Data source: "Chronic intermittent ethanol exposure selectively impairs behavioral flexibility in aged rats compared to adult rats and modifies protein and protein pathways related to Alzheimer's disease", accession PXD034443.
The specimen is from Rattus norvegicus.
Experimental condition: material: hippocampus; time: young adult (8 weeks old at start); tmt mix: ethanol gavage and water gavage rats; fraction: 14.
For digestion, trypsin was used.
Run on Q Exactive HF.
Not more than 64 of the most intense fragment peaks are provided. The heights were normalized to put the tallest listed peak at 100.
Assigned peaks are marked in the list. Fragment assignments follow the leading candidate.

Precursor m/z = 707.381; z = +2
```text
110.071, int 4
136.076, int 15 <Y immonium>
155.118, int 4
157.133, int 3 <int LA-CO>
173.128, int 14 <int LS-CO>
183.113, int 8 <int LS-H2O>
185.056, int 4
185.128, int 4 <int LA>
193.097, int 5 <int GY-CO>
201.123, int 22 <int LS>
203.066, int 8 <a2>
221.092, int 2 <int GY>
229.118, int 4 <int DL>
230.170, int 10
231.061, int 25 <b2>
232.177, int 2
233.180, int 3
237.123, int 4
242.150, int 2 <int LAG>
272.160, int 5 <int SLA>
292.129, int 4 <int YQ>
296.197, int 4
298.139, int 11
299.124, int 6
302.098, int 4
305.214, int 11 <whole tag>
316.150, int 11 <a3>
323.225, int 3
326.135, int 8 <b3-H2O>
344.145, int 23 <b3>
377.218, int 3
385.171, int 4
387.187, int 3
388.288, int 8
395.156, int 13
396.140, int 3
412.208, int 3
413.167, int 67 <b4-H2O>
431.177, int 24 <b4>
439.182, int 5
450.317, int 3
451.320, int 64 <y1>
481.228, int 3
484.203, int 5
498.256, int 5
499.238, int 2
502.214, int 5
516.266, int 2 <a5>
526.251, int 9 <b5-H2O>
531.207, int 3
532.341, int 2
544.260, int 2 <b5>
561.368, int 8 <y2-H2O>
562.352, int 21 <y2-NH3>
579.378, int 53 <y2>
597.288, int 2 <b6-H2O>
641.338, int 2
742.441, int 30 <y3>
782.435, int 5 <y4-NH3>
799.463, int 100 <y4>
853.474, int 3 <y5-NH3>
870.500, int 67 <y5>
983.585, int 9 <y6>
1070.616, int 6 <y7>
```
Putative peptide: DDLSLAGYQK[TMTpro] (99%)
PTMs: a TMTpro tag on K10 | Molecular formula: C56[13C]7H101N13[15N]2O21 | Theoretical neutral mass: 1412.7472 Da | Share of listed intensity explained: 83% | Order not shown by the fragments: none